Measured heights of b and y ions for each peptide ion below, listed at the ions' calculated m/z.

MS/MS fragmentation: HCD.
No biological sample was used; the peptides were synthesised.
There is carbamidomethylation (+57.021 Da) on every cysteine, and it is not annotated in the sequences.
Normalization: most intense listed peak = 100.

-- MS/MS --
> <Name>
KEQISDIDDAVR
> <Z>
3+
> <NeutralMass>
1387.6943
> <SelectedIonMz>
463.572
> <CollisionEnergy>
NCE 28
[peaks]
175.119	9.2% <y1>;
230.629	1.3% <y4^2+>;
250.147	0.3% <b4^2+>;
258.145	2.2% <b2>;
274.187	9.9% <y2>;
288.143	3.9% <y5^2+>;
293.663	4.1% <b5^2+>;
344.685	4.5% <y6^2+>;
345.224	26.1% <y3>;
351.177	3.2% <b6^2+>;
386.203	12.2% <b3>;
402.198	0.3% <y7^2+>;
407.719	0.5% <b7^2+>;
445.714	0.6% <y8^2+>;
460.251	46.8% <y4>;
465.232	0.4% <b8^2+>;
499.287	17.9% <b4>;
575.278	100.0% <y5>;
586.320	5.4% <b5>;
688.362	9.3% <y6>;
701.346	77.5% <b6>;
803.389	9.2% <y7>;
814.430	5.5% <b7>;
890.421	2.0% <y8>;
929.457	1.6% <b8>;
1044.484	0.7% <b9>

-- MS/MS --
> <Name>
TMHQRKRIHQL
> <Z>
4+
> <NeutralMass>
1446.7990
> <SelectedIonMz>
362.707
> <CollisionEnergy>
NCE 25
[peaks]
132.102	16.7% <y1>;
396.889	45.3% <b9^3+>;
397.219	24.5% <y3>;
405.911	100.0% <y9^3+>;
439.575	32.4% <b10^3+>;
449.591	59.5% <y10^3+>

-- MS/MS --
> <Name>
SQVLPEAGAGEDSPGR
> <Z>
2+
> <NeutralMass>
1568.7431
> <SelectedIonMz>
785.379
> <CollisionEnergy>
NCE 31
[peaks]
175.119	0.7% <y1>;
216.098	55.1% <b2>;
315.166	66.0% <b3>;
329.193	3.5% <y3>;
416.225	14.9% <y4>;
428.250	6.3% <b4>;
531.252	2.7% <y5>;
571.757	18.5% <y12^2+>;
628.299	6.1% <y13^2+>;
654.346	0.2% <b6>;
660.295	0.8% <y6>;
717.316	5.5% <y7>;
725.383	0.8% <b7>;
788.353	2.6% <y8>;
845.375	12.2% <y9>;
853.441	0.2% <b9>;
916.412	12.5% <y10>;
1045.454	5.1% <y11>;
1142.507	100.0% <y12>;
1255.591	10.6% <y13>;
1354.660	4.7% <y14>

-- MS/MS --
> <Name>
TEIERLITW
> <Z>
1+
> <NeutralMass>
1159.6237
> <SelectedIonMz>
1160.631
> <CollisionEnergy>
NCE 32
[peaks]
231.098	27.4% <b2>;
344.182	19.9% <b3>;
473.224	22.4% <b4>;
629.325	66.9% <b5>;
688.414	77.3% <y5>;
742.409	14.4% <b6>;
855.493	29.7% <b7>;
930.541	100.0% <y7>;
956.541	30.4% <b8>

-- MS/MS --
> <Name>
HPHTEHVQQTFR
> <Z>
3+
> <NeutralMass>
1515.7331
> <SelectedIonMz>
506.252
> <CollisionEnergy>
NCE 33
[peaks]
175.119	11.2% <y1>;
235.119	100.0% <b2>;
301.638	4.3% <b5^2+>;
322.187	5.0% <y2>;
340.180	2.1% <y5^2+>;
370.167	26.5% <b6^2+>;
389.714	3.5% <y6^2+>;
419.701	4.5% <b7^2+>;
423.235	13.0% <y3>;
458.243	16.9% <y7^2+>;
483.731	3.2% <b8^2+>;
551.294	35.2% <y4>;
573.289	23.2% <y9^2+>;
602.268	16.0% <b5>;
641.818	55.1% <y10^2+>;
679.352	69.5% <y5>;
690.344	59.0% <y11^2+>;
739.327	8.5% <b6>;
778.421	28.3% <y6>;
915.480	15.2% <y7>;
1044.522	11.0% <y8>;
1145.570	18.5% <y9>

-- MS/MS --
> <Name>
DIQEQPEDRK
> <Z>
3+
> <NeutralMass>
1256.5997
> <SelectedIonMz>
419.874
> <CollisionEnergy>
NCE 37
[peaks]
147.113	2.9% <y1>;
152.111	2.6% <y2^2+>;
209.624	0.8% <y3^2+>;
229.118	7.7% <b2>;
303.214	32.0% <y2>;
322.672	22.7% <y5^2+>;
357.177	2.6% <b3>;
418.241	28.3% <y3>;
486.219	1.1% <b4>;
515.252	0.9% <y8^2+>;
547.283	19.1% <y4>;
644.336	100.0% <y5>;
772.395	13.0% <y6>;
901.437	4.1% <y7>

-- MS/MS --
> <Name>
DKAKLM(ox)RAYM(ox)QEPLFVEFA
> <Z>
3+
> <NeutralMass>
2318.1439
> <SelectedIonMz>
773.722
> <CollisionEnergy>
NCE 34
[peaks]
237.123	86.9% <y2>;
244.129	6.9% <b2>;
315.166	6.4% <b3>;
366.166	4.5% <y3>;
443.261	3.7% <b4>;
556.345	2.4% <b5>;
684.842	10.6% <b11^2+>;
703.381	6.5% <b6>;
749.363	74.3% <b12^2+>;
797.889	27.1% <b13^2+>;
822.440	45.5% <y7>;
854.431	100.0% <b14^2+>;
927.966	70.4% <b15^2+>;
977.500	20.4% <b16^2+>;
1042.021	11.3% <b17^2+>;
1093.582	3.7% <b9>;
1497.719	3.5% <b12>

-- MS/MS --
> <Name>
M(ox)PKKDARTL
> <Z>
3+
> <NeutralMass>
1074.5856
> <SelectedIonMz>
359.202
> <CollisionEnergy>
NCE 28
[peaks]
132.102	12.0% <y1>;
352.208	19.2% <y6^2+>;
389.251	30.0% <y3>;
416.256	39.6% <y7^2+>;
460.288	94.8% <y4>;
464.782	100.0% <y8^2+>;
575.315	68.5% <y5>;
703.410	67.0% <y6>;
831.505	9.6% <y7>

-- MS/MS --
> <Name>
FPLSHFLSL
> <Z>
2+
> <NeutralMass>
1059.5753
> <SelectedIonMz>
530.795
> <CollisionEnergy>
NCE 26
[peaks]
132.102	32.7% <y1>;
219.134	84.4% <y2>;
245.128	19.2% <b2>;
332.218	8.1% <y3>;
358.213	5.1% <b3>;
365.190	10.9% <b6^2+>;
421.732	14.6% <b7^2+>;
457.261	100.0% <y8^2+>;
465.248	25.7% <b8^2+>;
582.303	14.9% <b5>;
703.377	16.0% <y6>;
729.372	25.0% <b6>;
816.461	35.7% <y7>;
842.456	58.8% <b7>;
913.514	41.7% <y8>;
929.488	24.0% <b8>

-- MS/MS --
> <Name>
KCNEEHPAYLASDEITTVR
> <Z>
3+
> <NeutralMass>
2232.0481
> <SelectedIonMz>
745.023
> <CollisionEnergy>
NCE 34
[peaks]
175.119	69.7% <y1>;
274.187	5.7% <y2>;
289.133	5.3% <b2>;
375.235	11.1% <y3>;
399.664	70.0% <b6^2+>;
448.190	23.5% <b7^2+>;
476.283	21.3% <y4>;
483.709	87.3% <b8^2+>;
565.240	55.2% <b9^2+>;
589.367	29.4% <y5>;
621.782	16.7% <b10^2+>;
661.261	22.8% <b5>;
718.409	45.7% <y6>;
798.320	90.5% <b6>;
833.436	23.8% <y7>;
920.468	79.5% <y8>;
966.410	6.0% <b8>;
991.505	100.0% <y9>;
1052.984	7.6% <y18^2+>;
1104.589	42.3% <y10>;
1129.473	6.1% <b9>;
1267.653	31.4% <y11>;
1435.743	10.5% <y13>

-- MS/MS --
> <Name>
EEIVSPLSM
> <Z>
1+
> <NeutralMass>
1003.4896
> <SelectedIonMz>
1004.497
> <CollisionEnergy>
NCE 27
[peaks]
150.058	0.8% <y1>;
237.090	7.9% <y2>;
259.092	13.9% <b2>;
350.174	3.5% <y3>;
372.177	21.2% <b3>;
447.227	100.0% <y4>;
471.245	8.3% <b4>;
534.259	48.0% <y5>;
558.277	11.9% <b5>;
633.328	4.4% <y6>;
655.330	5.2% <b6>;
746.412	1.4% <y7>;
768.414	5.7% <b7>;
855.446	4.9% <b8>